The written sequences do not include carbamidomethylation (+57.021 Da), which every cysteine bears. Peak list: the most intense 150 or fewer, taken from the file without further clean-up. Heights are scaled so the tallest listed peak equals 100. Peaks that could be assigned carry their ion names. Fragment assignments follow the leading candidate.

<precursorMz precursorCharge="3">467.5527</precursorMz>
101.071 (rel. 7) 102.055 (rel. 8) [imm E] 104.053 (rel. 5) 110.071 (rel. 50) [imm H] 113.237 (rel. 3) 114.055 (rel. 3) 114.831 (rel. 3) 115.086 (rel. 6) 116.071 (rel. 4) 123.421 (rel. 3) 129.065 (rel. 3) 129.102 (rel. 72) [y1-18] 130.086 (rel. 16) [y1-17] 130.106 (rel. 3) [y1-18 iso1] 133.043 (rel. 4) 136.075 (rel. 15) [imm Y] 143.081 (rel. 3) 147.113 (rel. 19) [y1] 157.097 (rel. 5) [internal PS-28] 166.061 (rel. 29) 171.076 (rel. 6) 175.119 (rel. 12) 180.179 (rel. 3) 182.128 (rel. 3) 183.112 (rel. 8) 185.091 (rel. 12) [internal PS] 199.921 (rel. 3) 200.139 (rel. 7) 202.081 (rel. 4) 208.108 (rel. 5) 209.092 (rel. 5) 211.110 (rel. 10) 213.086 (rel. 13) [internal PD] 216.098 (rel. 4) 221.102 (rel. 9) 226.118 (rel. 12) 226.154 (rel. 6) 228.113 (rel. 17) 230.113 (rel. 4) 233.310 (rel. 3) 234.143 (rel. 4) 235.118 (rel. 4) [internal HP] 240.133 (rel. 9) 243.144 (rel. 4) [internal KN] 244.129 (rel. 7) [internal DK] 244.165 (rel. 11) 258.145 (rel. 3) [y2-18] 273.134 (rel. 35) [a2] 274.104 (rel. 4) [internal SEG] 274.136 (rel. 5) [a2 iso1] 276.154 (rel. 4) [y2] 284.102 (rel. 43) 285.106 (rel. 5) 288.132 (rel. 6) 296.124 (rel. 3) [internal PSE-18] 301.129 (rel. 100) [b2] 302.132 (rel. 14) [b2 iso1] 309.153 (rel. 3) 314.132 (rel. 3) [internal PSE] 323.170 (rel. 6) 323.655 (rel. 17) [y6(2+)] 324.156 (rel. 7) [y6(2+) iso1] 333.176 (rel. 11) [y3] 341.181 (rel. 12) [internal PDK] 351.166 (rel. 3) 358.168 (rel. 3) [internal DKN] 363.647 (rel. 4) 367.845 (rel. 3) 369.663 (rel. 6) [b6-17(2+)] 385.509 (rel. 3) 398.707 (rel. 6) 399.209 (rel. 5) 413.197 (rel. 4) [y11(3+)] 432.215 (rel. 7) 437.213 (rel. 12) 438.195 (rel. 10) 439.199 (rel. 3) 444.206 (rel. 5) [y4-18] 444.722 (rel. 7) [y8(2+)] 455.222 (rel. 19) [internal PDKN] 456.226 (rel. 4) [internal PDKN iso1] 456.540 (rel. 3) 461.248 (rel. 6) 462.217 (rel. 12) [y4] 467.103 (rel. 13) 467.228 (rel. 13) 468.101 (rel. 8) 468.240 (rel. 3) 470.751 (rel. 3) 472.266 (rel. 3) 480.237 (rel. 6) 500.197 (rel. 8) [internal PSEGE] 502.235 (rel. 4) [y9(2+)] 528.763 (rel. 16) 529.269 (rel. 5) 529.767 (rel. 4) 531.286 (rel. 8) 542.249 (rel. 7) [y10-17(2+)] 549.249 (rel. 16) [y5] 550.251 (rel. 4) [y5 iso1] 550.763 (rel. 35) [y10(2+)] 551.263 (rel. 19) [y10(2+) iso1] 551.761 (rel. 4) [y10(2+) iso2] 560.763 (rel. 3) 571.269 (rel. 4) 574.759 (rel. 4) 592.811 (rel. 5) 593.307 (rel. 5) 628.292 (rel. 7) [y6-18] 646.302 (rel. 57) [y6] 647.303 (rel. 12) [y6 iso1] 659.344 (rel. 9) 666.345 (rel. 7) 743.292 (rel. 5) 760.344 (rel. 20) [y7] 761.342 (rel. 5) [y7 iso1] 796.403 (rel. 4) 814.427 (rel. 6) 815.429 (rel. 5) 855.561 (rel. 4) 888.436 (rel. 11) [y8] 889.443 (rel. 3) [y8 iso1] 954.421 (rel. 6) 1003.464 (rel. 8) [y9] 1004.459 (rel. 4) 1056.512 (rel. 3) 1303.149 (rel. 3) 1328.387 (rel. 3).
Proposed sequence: YHPDKNPSEGEK, probability 0.99
Calculated monoisotopic mass: 1399.6368 Da; Precursor error: -0.4 ppm; Bonds covered: 11 of 11; Residues the ladder does not order: none

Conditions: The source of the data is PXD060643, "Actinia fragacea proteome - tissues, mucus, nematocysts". In terms of species, the sample is from Actinia fragacea. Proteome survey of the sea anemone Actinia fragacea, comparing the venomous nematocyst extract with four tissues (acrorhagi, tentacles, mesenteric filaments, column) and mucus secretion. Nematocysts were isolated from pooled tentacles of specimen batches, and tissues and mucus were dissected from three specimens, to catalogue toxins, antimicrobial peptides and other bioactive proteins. Experimental condition: material: nematocysts; extract: SDT buffer protein extract, trypsin digest. For digestion, trypsin was used. MS instrument: Q Exactive HF.